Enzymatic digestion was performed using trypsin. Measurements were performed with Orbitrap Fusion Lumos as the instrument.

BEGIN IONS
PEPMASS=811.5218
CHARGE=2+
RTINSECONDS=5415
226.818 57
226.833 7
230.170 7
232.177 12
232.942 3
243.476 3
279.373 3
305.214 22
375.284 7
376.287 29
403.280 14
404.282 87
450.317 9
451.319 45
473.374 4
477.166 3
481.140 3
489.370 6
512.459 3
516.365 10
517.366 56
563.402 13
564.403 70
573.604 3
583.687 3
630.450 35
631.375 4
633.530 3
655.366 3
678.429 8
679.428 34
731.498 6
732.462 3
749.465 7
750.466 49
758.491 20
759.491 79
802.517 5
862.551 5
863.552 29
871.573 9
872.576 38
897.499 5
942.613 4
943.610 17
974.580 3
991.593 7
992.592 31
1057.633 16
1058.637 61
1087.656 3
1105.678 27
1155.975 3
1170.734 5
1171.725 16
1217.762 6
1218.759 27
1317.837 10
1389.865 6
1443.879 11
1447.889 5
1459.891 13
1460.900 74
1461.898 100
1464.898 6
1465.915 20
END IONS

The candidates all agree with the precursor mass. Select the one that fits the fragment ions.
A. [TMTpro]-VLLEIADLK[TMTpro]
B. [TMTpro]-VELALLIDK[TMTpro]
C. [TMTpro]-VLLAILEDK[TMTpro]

A - [TMTpro]-VLLEIADLK[TMTpro]. The counts of b and y ions that match are 16 for A, 6 for B and 8 for C.

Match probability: 99%
Interpreted peaks:
- 305.21: cleaved tag
- 376.29: a1
- 404.28: b1
- 451.32: y1
- 489.37: a2
- 517.37: b2
- 564.40: y2
- 630.45: b3
- 679.43: y3
- 731.50: a4
- 732.46: y4-H2O
- 750.47: y4
- 759.49: b4
- 802.52: precursor-H2O++
- 863.55: y5
- 872.58: b5
- 943.61: b6
- 974.58: y6-H2O
- 992.59: y6
- 1058.64: b7
- 1087.66: y7-H2O
- 1105.68: y7
- 1171.73: b8
- 1218.76: y8